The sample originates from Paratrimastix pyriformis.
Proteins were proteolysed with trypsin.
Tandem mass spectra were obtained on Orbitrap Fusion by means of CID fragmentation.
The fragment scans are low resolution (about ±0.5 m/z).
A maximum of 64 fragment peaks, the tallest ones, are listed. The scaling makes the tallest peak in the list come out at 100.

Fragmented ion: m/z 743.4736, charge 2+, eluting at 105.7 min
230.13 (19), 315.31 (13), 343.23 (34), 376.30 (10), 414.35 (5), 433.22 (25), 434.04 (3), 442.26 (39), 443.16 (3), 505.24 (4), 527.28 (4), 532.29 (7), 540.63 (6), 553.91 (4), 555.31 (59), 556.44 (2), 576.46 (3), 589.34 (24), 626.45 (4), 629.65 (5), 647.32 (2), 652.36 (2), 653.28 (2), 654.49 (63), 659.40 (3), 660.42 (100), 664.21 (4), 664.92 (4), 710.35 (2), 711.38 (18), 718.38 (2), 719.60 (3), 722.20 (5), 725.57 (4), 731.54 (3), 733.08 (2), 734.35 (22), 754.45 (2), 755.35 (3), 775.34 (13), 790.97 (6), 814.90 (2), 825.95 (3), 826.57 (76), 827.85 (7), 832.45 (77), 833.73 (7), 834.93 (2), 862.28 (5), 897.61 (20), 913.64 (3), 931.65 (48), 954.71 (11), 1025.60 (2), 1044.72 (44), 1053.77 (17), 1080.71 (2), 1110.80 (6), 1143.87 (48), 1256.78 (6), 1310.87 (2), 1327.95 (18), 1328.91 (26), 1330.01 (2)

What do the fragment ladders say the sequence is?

With m/z 743.4736 and charge 2+, the precursor has a neutral mass of 1484.933 Da.

y ions: C-terminus first, starting mass water plus a proton (19.018):
y1 376.30: +357.28 = K(+229.16)
y2 433.22: +56.92 = G
y3 532.29: +99.07 = V
y4 589.34: +57.05 = G
y5 660.42: +71.08 = A
y6 775.34: +114.92 = D
y7 832.45: +57.11 = G
y8 931.65: +99.20 = V
y9 1044.72: +113.07 = L/I
y10 1143.87: +99.15 = V
From the final y ion to the full peptide (MH+): 342.07 = L/I with the terminal +229.16

b series, read from the N-terminus, beginning at a proton (1.007):
b1 343.23: +342.22 = L/I with the terminal +229.16
b2 442.26: +99.03 = V
b3 555.31: +113.05 = L/I
b4 654.49: +99.18 = V
b5 711.38: +56.89 = G
b6 826.57: +115.19 = D
b7 897.61: +71.04 = A
b8 954.71: +57.10 = G
b9 1053.77: +99.06 = V
b10 1110.80: +57.03 = G
From the final b ion to the full peptide (MH+, water subtracted): 357.13 = K(+229.16)

The matched peptide reads (+229.16)-IVLVGDAGVGK(+229.16) and has a calculated mass of 1484.933 Da. The steps do not tell L from I, so the letters chosen there are not shown by the ladders.

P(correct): 0.99
Fragment assignments: 376.30 [y1], 433.22 [y2], 532.29 [y3], 589.34 [y4], 660.42 [y5], 775.34 [y6], 832.45 [y7], 931.65 [y8], 1044.72 [y9], 1143.87 [y10], 343.23 [b1], 442.26 [b2], 555.31 [b3], 654.49 [b4], 711.38 [b5], 826.57 [b6], 897.61 [b7], 954.71 [b8], 1053.77 [b9], 1110.80 [b10], 913.64 [y8-18], 315.31 [a1], 414.35 [a2], 527.28 [a3], 626.45 [a4], 734.35 [p-18^2], 434.04 [y2 13C], 443.16 [b2 13C], 556.44 [b3 13C]